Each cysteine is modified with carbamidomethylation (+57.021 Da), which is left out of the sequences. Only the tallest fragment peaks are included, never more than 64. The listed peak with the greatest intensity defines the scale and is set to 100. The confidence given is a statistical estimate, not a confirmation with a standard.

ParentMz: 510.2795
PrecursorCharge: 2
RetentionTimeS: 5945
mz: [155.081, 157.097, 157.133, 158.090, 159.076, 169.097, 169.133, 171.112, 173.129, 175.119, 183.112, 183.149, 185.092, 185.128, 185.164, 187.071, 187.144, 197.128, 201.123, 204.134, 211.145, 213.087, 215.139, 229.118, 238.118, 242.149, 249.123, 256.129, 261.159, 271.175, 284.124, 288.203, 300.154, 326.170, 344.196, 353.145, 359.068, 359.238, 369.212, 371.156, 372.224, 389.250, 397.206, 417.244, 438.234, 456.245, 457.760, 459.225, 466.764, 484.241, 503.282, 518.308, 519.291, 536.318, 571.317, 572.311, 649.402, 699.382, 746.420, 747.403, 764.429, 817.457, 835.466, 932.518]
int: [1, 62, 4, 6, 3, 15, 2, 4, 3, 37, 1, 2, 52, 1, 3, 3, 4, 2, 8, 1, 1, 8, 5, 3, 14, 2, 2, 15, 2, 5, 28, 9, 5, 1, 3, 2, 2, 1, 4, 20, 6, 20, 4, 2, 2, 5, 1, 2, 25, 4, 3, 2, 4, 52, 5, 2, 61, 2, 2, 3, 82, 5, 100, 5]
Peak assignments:
175.12,y(1)
288.20,y(2)
389.25,y(3)
536.32,y(4)
649.40,y(5)
764.43,y(6)
835.47,y(7)
932.52,y(8)
466.76,y(8)++
185.09,b(2)
256.13,b(3)
371.16,b(4)
484.24,b(5)
158.09,y(1)-NH3
271.18,y(2)-NH3
372.22,y(3)-NH3
518.31,y(4)-H2O
519.29,y(4)-NH3
746.42,y(6)-H2O
747.40,y(6)-NH3
817.46,y(7)-H2O
457.76,y(8)-H2O++
238.12,b(3)-H2O
353.15,b(4)-H2O
157.10,a(2)
456.25,a(5)
159.08,int(AD-CO)
169.10,int(PA)
187.07,int(AD)
187.14,int(TL-CO)
197.13,int(TL-H2O)
201.12,int(DL-CO)
215.14,int(TL)
229.12,int(DL)
249.12,int(FT)
261.16,int(LF)
284.12,int(PAD)
300.15,int(ADL)
397.21,int(PADL)
Likeliest peptide: SPADLFTLR, 99%
Molecular formula: C46H74N12O14 | Matched intensity: 92% | Backbone bonds with an ion: 8 of 8 | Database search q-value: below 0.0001 | Protein match: Uncharacterized protein (SPO3322, Q5LN90) | Residues: 130-138 | Residues the ladder does not order: none

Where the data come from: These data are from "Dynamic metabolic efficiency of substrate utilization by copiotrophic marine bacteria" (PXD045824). Organisms in this study: Alteromonas macleodii and Ruegeria pomeroyi DSS-3. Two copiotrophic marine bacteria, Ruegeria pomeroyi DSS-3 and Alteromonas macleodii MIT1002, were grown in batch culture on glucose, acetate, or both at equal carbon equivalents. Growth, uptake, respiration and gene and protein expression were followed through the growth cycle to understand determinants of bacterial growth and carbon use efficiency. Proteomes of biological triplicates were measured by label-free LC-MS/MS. Protein extracts, tryptic digest; trap and C18 Reprosil-Gold nanoLC column, 190 min formic acid/acetonitrile gradient; Orbitrap Fusion, orbitrap MS1 at 240000 resolution, data-dependent ion-trap MS/MS, label-free. Enzymatic digestion was performed using trypsin. Measured on Orbitrap Fusion.